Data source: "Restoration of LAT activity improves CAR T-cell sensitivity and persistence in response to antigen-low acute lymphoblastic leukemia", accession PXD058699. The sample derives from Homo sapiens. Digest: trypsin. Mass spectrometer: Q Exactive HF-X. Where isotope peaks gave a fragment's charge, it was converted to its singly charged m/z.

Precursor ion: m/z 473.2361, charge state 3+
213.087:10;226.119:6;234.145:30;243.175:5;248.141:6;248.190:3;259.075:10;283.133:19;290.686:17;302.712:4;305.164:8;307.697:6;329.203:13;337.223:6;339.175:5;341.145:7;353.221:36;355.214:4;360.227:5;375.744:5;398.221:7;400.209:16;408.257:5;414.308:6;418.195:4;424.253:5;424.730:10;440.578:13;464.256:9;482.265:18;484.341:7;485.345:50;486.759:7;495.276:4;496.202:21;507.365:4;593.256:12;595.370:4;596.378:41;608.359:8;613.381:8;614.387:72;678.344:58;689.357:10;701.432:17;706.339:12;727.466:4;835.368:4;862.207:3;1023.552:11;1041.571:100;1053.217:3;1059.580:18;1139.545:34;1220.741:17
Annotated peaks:
414.308 → y3
485.345 → y4
243.175 → y4^2+
614.387 → y5
307.697 → y5^2+
727.466 → y6
596.378 → y5-H2O
329.203 → b3-H3PO4
496.202 → b4-H3PO4
593.256 → b5-H3PO4
706.339 → b6-H3PO4
418.195 → b7-H3PO4^2+
440.578 → prec-H3PO4^3+
464.256 → internal-EATR(+6.02)
Candidate: S(+79.97)PR(+6.02)S(+79.97)PLEATR(+6.02)K(+4.03) [99%]
Modified residues: phosphorylation on S1, a heavy SILAC label on R3, phosphorylation on S4, a heavy SILAC label on R10 and a SILAC label on K11; Formula: C40[13C]12H90[2H]4N18O23P2; Calculated mass: 1416.6868 Da; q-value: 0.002; From protein: Zinc finger protein 592 (ZNF592, Q92610)